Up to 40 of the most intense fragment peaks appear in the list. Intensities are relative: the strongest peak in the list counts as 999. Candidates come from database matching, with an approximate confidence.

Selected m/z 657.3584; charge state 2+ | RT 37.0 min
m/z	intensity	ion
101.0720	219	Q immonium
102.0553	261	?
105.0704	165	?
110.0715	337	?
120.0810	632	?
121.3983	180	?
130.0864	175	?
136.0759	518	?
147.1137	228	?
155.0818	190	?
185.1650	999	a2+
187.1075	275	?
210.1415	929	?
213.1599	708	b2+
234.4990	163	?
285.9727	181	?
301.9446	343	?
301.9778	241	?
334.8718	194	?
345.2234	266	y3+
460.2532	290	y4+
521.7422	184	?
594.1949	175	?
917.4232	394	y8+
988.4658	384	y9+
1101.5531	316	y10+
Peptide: VILADVQDDLGR
Certainty: 0.45
Other possibilities: VIIADVQDDLGR (0.45)
I/L variants: identical fragment masses.

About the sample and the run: The study's record names Hordeum vulgare and Rhizopus arrhizus. Recorded for this sample: treatment: solid-state fermentation with Rhizopus oryzae. Digestion was done with trypsin. Acquisition details: instrument Q Exactive HF, fragmentation HCD.